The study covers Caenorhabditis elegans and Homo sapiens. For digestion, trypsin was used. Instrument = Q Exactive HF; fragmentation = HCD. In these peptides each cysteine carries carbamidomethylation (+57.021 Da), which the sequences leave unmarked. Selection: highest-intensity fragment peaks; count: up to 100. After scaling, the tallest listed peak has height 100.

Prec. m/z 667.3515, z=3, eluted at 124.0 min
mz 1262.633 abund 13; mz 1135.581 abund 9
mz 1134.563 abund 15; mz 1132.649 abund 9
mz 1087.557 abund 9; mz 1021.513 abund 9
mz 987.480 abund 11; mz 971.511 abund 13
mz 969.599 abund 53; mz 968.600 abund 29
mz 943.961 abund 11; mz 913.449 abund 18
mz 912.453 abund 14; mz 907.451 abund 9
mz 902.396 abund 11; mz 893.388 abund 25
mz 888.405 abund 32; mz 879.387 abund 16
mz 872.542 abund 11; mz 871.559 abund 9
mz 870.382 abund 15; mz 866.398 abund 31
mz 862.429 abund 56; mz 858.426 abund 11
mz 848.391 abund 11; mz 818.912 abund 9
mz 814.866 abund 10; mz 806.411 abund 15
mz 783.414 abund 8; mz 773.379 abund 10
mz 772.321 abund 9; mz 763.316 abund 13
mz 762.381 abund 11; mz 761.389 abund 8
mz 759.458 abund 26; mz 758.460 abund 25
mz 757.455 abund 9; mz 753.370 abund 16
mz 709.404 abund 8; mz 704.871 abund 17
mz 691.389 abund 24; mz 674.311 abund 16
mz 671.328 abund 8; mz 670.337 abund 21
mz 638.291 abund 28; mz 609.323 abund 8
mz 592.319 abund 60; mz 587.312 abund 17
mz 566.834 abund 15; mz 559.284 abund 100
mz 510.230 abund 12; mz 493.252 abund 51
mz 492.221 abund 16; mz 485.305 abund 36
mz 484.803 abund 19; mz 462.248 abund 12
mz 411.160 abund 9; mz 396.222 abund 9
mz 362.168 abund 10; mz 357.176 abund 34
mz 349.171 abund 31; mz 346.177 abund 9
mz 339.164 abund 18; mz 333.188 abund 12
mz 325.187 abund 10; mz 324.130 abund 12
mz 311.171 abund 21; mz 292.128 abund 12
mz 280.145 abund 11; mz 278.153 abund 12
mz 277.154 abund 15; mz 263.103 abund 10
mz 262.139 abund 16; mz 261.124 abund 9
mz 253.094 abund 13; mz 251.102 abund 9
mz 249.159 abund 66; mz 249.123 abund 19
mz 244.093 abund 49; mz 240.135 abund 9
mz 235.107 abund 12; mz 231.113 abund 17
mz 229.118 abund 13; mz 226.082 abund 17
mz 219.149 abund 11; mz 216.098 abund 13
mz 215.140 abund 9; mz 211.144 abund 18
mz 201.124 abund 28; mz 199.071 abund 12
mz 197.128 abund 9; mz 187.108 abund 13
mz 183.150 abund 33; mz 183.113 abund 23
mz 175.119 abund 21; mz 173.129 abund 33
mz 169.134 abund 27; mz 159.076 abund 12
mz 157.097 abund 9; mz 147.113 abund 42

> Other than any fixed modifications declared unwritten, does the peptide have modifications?
No, nothing to report.

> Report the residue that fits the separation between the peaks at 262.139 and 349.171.
Delta = 87.032; match: serine (S) (residue mass 87.032).

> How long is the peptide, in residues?
Number of residues: 17.

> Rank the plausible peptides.
LYSIDDRTGLIYQISDK
Conf.: very high, 99%

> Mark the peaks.
147.11 -> y1, 249.16 -> a2, 262.14 -> y2, 277.15 -> b2, 346.18 -> b3-H2O, 349.17 -> y3, 462.25 -> y4, 559.28 -> b10-NH3^2, 704.87 -> y12^2, 753.37 -> y6, 761.39 -> b13-NH3^2, 762.38 -> y13^2, 818.91 -> y14^2, 862.43 -> y15^2, 943.96 -> y16^2, 1021.51 -> b9, 1134.56 -> b10
Further peaks fit a co-eluting peptide: ENIIYDETNTDVVGNFR, charge 3, m/z 666.99; its peaks: 175.12 -> y1, 244.09 -> b2, 357.18 -> b3, 493.25 -> y4, 592.32 -> y5, 691.39 -> y6, 806.41 -> y7